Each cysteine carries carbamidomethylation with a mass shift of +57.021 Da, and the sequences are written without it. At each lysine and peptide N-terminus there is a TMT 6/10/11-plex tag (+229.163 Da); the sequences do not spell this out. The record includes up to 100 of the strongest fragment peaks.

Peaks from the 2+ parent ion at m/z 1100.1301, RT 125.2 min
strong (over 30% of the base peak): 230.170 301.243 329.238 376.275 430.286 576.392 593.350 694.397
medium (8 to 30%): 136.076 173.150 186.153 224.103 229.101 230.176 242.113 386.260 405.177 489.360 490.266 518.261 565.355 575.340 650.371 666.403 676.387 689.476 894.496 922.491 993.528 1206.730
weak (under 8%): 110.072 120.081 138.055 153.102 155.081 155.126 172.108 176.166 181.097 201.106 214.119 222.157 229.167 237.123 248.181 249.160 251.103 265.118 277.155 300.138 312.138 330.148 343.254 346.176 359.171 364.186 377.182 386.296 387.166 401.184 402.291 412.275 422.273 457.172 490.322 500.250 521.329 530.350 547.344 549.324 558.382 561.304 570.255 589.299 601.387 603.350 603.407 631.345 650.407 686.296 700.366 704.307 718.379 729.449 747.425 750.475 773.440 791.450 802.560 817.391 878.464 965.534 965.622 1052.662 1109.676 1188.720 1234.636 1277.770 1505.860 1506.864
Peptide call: VTYTPMAPGSYLISIK
Estimated probability: 99%
Chemical formula: C97[13C]8H169N19[15N]2O27S; Calculated mass: 2198.2427 Da; Share of listed intensity explained: 80%; Backbone bonds with an ion: 15 of 15; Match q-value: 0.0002; Species: Homo sapiens; Precursor neutral mass: 2198.246 Da; Stretches of unproven order: none
Assignments:
136.076: Y immonium
155.081: internal-PG
201.106: internal-PM-CO
224.103: internal-PGS-H2O
229.101: internal-PM
230.170: intact tag
237.123: internal-TY-CO
242.113: internal-PGS
249.160: internal-YL-CO
251.103: internal-SY
265.118: internal-TY
277.155: internal-YL
300.138: internal-PMA
301.243: a1
312.138: internal-TPM-H2O
329.238: b1
330.148: internal-TPM
346.176: internal-SYL-H2O
364.186: internal-SYL
376.275: y1
401.184: internal-TPMA
402.291: a2
405.177: internal-PGSY
412.275: b2-H2O
430.286: b2
489.360: y2
518.261: internal-PGSYL
558.382: y3-H2O
565.355: a3
575.340: b3-H2O
576.392: y3
593.350: b3
631.345: internal-PGSYLI
666.403: a4
676.387: b4-H2O
689.476: y4
694.397: b4
773.440: b5-H2O
791.450: b5
802.560: y5
894.496: a6
922.491: b6
965.534: a7
965.622: y6
993.528: b7
1052.662: y7
1109.676: y8
1188.720: y9-H2O
1206.730: y9
1234.636: b10
1277.770: y10
1505.860: y12
1506.864: y12 13C

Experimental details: The sample material stems from Homo sapiens. Sample details: run type: fraction series; material: cells; fraction: 8. Cleavage enzyme: trypsin. How were the spectra acquired? On Q Exactive HF, using HCD.